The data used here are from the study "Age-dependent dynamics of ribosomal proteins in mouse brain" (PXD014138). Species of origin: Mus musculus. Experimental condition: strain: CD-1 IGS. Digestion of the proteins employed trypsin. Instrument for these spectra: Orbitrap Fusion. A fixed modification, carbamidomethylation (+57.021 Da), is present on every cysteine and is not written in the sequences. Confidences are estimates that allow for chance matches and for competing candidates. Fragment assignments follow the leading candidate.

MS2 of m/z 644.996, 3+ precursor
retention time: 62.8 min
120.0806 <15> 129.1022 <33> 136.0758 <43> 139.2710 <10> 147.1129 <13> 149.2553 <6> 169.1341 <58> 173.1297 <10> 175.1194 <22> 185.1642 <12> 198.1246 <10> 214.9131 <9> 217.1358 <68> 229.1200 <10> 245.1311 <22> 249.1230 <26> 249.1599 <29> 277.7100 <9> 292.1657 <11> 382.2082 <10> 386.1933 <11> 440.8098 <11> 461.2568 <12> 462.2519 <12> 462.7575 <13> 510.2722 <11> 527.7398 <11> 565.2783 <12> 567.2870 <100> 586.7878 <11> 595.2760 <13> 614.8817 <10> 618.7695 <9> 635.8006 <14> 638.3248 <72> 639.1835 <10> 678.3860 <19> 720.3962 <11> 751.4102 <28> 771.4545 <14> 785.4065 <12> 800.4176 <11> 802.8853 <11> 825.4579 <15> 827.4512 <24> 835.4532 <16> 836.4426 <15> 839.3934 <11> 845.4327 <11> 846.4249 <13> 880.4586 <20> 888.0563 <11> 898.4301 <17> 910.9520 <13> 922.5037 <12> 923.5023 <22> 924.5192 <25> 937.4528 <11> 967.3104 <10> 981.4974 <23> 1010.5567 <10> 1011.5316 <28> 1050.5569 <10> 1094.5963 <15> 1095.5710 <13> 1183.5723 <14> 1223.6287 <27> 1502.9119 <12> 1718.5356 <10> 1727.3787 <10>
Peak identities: 567.29 (y5); 638.32 (y6); 217.14 (a2); 136.08 (Y immonium); 751.41 (y7); 1223.63 (y11); 981.50 (y9); 245.13 (b2); 175.12 (y1); 880.46 (y8); 1094.60 (y10); 510.27 (y4); 839.39 (b7)
Assignment: IMSSYKEITELAGYTAR 99%
Modifications: none | Calculated mass: 1931.9663 Da | Share of listed intensity explained: 36% | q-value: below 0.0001 | Protein match: ATP-binding cassette sub-family D member 2 (Abcd2, Q61285) | Protein positions: 408-424 | Protein's organism: Mus musculus | Measured neutral mass: 1931.966 Da | Order not fixed by the main ion series: I1-M2, S3-K6, Y14-A16